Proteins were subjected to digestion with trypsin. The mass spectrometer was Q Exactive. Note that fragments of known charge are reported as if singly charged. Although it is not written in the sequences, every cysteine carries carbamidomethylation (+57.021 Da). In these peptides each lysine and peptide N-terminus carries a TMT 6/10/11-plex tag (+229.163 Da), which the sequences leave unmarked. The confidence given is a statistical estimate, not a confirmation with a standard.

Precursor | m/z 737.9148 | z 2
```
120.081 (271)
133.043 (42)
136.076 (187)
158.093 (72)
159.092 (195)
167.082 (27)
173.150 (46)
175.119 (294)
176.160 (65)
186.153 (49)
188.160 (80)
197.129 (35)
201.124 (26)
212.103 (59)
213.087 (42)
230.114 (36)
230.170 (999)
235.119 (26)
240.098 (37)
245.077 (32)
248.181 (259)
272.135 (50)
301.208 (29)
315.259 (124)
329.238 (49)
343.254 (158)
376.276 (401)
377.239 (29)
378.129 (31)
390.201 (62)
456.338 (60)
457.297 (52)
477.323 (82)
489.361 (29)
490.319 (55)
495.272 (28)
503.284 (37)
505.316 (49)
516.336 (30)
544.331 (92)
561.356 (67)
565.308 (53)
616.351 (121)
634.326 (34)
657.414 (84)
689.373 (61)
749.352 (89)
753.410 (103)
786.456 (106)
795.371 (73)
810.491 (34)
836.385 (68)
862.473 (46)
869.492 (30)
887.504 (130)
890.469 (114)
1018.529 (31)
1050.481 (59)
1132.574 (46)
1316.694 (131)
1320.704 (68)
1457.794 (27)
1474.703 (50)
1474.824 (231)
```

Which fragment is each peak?
158.093,y1-NH3+
159.092,immonium W
175.119,y1+
230.170,tag ion
272.135,y2-NH3+
315.259,a1+
343.254,b1+
457.297,b2+
516.336,a3+
544.331,b3+
657.414,b4+
689.373,y5+
786.456,b5+
869.492,b6-H2O+
887.504,b6+
1018.529,y8+
1132.574,y9+
1474.824,precursor+

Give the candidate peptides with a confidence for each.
{"LNSLETWLNR": "99%"}